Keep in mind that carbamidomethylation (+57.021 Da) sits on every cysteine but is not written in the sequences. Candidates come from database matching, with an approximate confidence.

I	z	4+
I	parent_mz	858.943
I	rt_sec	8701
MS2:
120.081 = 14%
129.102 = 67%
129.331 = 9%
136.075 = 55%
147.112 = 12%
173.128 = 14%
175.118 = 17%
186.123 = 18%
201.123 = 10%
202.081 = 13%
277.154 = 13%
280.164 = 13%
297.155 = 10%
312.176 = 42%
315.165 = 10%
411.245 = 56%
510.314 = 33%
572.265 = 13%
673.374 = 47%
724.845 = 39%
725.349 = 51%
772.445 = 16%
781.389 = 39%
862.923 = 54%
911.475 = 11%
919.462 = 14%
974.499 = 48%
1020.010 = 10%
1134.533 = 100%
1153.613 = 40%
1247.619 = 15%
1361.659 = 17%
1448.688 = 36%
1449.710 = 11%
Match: GKPVTVLGGGDTALEEALYLSNICSDVYVVHR
Assignment confidence: 0.99
Other possibilities: none
Modifications: only the fixed ones
Molecular formula: C151H242N40O49S
Bond coverage: 16 of 31
Observed mass: 3431.743 Da
Fragment assignments: {"imm(Y)": 136.075, "int(VT-CO)": 173.128, "y1": 175.118, "b2": 186.123, "int(VT)": 201.123, "int(SN)": 202.081, "int(LY)": 277.154, "int(LSN-H2O)": 297.155, "y2": 312.176, "int(LSN)": 315.165, "y3": 411.245, "y4": 510.314, "y5": 673.374, "y12++": 724.845, "y12++ isotope": 725.349, "y6": 772.445, "y13++": 781.389, "y14++": 862.923, "y15++": 919.462, "y8": 974.499, "y9": 1134.533, "b13": 1153.613, "y10": 1247.619, "y11": 1361.659, "y12": 1448.688}

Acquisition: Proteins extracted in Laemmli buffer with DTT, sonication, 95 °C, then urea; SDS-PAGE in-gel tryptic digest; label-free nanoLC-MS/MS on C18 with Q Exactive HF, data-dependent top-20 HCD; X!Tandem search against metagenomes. Proteolysis: trypsin.